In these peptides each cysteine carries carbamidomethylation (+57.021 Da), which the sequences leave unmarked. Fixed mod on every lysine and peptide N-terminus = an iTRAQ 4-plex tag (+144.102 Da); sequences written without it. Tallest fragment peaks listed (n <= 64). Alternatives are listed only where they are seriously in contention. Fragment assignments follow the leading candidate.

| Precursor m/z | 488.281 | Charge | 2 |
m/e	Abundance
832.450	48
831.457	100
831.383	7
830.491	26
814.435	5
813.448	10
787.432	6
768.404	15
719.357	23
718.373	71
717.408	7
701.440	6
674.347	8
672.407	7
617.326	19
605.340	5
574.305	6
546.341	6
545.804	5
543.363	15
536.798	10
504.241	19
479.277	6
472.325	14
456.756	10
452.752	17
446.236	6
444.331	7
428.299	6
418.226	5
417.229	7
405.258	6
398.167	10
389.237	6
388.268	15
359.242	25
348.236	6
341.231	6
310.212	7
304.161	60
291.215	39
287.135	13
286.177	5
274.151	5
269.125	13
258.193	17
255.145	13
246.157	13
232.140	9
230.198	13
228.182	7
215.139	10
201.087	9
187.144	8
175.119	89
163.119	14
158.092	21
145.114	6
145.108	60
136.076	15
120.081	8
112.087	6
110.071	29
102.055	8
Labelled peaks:
E immonium	102.055
R-17 immonium	112.087
cleaved tag	145.108
y1-17	158.092
y1	175.119
a1	230.198
b1	258.193
internal-TIA	286.177
y2-17	287.135
y2	304.161
b2-18	341.231
b2	359.242
a3	444.331
b3	472.325
prec-18^2	479.277
y4	504.241
b4	543.363
y5	617.326
b5	672.407
y6	718.373
Candidate peptides:
  LTIAEER (confidence 99%)
Modified residues: only the fixed ones
Molecular formula: C39[13C]3H74N11[15N]O14
Explained intensity: 45%
Cleavages seen: 6 of 6

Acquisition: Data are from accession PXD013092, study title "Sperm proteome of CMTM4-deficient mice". Taxonomy: Mus musculus. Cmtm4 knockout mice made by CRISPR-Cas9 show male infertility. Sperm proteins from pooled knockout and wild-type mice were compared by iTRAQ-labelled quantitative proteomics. Sample details: material: sperm; itraq mix: Cmtm4 knockout and wild type. Protease for the digest: trypsin. Acquired on Q Exactive.